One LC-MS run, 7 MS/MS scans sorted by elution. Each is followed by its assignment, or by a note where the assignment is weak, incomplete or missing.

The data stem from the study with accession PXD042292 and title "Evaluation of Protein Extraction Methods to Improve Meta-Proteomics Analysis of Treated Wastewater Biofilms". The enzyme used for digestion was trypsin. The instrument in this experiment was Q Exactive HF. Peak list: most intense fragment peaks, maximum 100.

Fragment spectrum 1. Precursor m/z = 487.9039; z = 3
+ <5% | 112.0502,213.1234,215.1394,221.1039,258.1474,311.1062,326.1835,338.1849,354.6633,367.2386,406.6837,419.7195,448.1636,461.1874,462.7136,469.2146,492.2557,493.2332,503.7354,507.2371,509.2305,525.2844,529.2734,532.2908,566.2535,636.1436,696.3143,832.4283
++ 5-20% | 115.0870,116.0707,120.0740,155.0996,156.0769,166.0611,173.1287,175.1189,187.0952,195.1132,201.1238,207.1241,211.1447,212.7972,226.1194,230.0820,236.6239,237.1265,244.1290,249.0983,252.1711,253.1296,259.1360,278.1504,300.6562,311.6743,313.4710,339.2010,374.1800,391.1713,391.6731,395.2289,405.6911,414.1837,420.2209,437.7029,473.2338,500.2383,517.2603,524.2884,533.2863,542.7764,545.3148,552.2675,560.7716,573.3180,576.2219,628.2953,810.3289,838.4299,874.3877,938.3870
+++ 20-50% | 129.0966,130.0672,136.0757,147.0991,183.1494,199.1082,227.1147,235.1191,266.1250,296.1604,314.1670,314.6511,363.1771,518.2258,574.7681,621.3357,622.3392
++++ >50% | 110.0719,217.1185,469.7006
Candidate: none found
Measured neutral mass: 1460.690 Da

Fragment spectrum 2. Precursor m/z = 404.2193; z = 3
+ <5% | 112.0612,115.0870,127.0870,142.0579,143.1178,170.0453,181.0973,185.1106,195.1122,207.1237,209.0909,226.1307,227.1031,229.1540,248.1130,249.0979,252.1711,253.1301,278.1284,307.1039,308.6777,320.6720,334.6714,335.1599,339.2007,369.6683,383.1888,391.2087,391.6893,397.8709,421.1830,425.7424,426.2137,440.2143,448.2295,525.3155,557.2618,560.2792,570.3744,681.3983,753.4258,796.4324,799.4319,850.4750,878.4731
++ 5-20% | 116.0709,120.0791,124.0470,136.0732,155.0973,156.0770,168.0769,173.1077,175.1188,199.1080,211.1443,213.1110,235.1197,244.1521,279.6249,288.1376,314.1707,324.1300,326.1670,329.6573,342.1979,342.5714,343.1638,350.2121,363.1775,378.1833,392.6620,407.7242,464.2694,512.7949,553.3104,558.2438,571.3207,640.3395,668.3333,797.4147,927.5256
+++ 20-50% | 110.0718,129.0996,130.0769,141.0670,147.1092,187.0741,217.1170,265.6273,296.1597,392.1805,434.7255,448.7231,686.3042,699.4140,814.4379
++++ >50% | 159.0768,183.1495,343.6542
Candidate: no peptide assigned
Measured neutral mass: 1209.636 Da

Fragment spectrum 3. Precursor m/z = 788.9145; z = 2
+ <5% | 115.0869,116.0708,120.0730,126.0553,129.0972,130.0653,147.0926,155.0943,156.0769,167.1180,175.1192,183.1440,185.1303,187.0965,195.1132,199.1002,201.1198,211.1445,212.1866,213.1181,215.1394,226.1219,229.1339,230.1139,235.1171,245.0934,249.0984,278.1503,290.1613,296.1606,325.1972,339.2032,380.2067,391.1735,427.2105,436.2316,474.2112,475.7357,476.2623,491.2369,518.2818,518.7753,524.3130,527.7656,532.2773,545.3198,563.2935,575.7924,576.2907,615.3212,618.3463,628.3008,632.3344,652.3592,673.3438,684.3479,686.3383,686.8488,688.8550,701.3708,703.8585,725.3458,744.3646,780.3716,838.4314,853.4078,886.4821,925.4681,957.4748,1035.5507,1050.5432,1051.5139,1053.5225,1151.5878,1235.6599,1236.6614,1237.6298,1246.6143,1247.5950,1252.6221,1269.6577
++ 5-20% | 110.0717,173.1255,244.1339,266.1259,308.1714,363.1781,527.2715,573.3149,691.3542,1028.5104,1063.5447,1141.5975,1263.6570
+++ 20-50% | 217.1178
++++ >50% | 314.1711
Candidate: GIHQLANVENQTPR
How sure: very likely
Mods: none; Formula: C66H109N23O22; Precursor error: +1.7 ppm; Share of listed intensity explained: 13%; Cleavages seen: 8 of 13; Taxon: Escherichia coli; Measured neutral mass: 1575.814 Da; Order not fixed by the main ion series: G1-I2, N7-V8, N10-P13
Peaks accounted for: y1 at 175.1192; y5 at 615.3212; y6 at 744.3646; y8 at 957.4748; y9 at 1028.5104; y10 at 1141.5975; y11 at 1269.6577; y12²⁺ at 703.8585; b3 at 308.1714; b4 at 436.2316; y11-NH3 at 1252.6221; b3-H2O at 290.1613; H immonium at 110.0717

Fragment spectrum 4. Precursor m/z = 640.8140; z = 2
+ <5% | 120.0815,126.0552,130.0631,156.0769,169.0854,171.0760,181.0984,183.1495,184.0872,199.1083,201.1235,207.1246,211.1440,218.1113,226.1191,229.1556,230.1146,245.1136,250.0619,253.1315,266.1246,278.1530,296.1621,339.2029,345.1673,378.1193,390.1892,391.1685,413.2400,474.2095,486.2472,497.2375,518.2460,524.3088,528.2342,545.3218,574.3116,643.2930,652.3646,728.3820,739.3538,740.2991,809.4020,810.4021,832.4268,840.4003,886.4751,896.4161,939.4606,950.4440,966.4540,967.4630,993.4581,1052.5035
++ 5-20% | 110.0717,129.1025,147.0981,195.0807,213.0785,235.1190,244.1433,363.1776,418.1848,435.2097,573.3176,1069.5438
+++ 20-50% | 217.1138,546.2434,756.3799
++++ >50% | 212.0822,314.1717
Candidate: not identified
Measured neutral mass: 1279.613 Da

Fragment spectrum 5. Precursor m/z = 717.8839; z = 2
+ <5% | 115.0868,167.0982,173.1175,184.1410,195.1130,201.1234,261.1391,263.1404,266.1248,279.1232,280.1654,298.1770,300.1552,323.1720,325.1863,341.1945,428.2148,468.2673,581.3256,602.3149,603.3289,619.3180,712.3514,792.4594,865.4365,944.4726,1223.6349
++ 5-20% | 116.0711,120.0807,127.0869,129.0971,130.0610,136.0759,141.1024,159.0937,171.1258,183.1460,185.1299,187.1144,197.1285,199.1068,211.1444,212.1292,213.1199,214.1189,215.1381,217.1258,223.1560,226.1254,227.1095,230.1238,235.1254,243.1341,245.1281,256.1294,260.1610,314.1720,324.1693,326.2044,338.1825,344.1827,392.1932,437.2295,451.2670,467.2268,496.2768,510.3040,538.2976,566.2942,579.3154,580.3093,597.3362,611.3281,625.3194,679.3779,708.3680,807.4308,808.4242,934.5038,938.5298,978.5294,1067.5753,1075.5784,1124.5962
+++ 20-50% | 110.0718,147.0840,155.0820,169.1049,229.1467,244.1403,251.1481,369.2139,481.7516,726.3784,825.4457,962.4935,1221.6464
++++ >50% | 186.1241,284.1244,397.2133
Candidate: unknown
Measured neutral mass: 1433.753 Da

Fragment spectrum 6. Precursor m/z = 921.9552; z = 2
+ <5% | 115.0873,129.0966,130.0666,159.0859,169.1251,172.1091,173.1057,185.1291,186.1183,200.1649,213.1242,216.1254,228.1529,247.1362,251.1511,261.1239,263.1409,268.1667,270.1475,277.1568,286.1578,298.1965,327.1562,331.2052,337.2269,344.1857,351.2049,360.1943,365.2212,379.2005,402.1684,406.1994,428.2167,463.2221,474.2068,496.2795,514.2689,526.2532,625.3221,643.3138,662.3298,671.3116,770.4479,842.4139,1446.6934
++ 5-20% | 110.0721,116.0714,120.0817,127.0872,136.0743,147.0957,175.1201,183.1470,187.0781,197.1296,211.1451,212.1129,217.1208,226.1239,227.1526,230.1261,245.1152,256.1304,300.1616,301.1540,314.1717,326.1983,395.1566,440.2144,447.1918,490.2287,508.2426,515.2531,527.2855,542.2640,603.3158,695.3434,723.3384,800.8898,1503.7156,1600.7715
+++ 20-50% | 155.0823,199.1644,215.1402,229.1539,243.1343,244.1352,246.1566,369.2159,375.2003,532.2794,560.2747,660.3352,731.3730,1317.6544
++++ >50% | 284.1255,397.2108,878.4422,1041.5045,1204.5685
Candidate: LEPGELYYFAGIDEAR
How sure: very likely
Mods: none; Formula: C85H123N19O27; Precursor error: +6.7 ppm; Share of listed intensity explained: 65%; Cleavages seen: 14 of 15; Taxon: Escherichia coli; Measured neutral mass: 1841.896 Da; Order not fixed by the main ion series: L1-E2
Peaks accounted for: y1 at 175.1201; y2 at 246.1566; y3 at 375.2003; y4 at 490.2287; y5 at 603.3158; y6 at 660.3352; y7 at 731.3730; y8 at 878.4422; y9 at 1041.5045; y10 at 1204.5685; y11 at 1317.6544; y12 at 1446.6934; y13 at 1503.7156; y14 at 1600.7715; y14²⁺ at 800.8898; b2 at 243.1343; b4 at 397.2108; b5 at 526.2532; y6-NH3 at 643.3138; b4-H2O at 379.2005; b5-H2O at 508.2426; a2 at 215.1402; a4 at 369.2159; int PG-CO at 127.0872; int PG at 155.0823; int LY at 277.1568; int EPG at 284.1255; int ELY at 406.1994; int GELY at 463.2221; int YYF at 474.2068; int PGELY at 560.2747; int PGELYY at 723.3384; F immonium at 120.0817; Y immonium at 136.0743

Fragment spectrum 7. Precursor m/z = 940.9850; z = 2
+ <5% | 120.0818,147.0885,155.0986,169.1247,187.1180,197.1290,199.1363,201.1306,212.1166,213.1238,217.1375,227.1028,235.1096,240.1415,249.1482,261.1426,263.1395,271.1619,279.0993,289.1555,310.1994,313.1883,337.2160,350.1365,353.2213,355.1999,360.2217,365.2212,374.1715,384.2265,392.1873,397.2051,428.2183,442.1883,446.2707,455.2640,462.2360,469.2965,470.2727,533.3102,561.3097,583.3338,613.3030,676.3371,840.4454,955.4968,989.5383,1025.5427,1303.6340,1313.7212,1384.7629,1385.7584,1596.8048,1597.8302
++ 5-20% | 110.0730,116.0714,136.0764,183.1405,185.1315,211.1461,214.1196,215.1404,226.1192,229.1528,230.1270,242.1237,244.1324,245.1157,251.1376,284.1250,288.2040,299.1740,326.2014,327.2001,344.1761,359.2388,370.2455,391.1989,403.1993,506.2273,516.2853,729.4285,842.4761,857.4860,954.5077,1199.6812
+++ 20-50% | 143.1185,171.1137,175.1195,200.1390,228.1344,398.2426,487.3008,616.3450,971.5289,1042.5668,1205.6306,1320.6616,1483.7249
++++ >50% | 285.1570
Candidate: AVNLYDYANQLEQALR
How sure: very likely
Mods: none; Formula: C83H129N23O27; Precursor error: +6.7 ppm; Share of listed intensity explained: 66%; Cleavages seen: 14 of 15; Taxon: Staphylococcus aureus; Measured neutral mass: 1879.955 Da; Order not fixed by the main ion series: A1-V2
Peaks accounted for: y1 at 175.1195; y2 at 288.2040; y3 at 359.2388; y4 at 487.3008; y5 at 616.3450; y6 at 729.4285; y7 at 857.4860; y8 at 971.5289; y9 at 1042.5668; y10 at 1205.6306; y11 at 1320.6616; y12 at 1483.7249; y13 at 1596.8048; b2 at 171.1137; b3 at 285.1570; b4 at 398.2426; b5 at 561.3097; b6 at 676.3371; y4-NH3 at 470.2727; y8-NH3 at 954.5077; y9-NH3 at 1025.5427; y11-NH3 at 1303.6340; a2 at 143.1185; a4 at 370.2455; a5 at 533.3102; int NL-CO at 200.1390; int VN at 214.1196; int NL at 228.1344; int YA at 235.1096; int YD at 279.0993; int QAL at 313.1883; int DYA at 350.1365; int NLY at 391.1989; int NLYD at 506.2273; Y immonium at 136.0764